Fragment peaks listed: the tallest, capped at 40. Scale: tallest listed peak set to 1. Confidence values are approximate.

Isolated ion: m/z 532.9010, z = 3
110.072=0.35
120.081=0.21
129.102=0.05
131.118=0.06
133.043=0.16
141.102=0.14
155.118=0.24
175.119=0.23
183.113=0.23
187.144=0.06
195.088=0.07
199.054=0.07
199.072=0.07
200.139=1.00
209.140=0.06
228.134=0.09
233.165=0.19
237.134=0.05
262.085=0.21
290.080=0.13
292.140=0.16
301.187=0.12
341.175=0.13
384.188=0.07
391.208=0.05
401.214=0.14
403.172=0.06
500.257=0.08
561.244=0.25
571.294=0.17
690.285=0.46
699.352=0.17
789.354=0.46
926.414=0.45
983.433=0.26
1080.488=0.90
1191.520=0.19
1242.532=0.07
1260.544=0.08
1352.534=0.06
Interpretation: NIC[Carbamidomethyl]EPGHVEC[Carbamidomethyl]PER
Estimated probability: 0.99
Alternatives: none in contention
Modifications: carbamidomethylation on C3 and carbamidomethylation on C10; Formula: C64H101N21O23S2; Calculated mass: 1595.6821 Da; Error: -0.6 ppm; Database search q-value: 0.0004; Species: Spodoptera frugiperda; Observed mass: 1595.681 Da
Ion assignments: 110.072 = immonium H | 133.043 = immonium C(cam) | 175.119 = y1 | 195.088 = internal-GH | 200.139 = a2 | 209.140 = internal-HV-CO | 228.134 = b2 | 237.134 = internal-HV | 262.085 = internal-C[Carbamidomethyl]E-CO | 290.080 = internal-C[Carbamidomethyl]E | 292.140 = internal-PGH | 384.188 = y3-NH3 | 391.208 = internal-PGHV | 401.214 = y3 | 561.244 = y4 | 690.285 = y5 | 789.354 = y6 | 926.414 = y7 | 983.433 = y8 | 1080.488 = y9 | 1191.520 = y10-H2O | 1352.534 = y11-NH3

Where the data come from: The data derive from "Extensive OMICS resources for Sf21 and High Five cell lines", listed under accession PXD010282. Species in the dataset: Spodoptera frugiperda and Trichoplusia ni. Sample details: strain: Sf21; material: cells; extract: tryptic peptides, high pH reversed-phase prefractionated; method: MaxQuant Andromeda peak list, HCD FTMS. Cleaved with trypsin. Charge deconvolution was applied to those fragments whose charge was readable.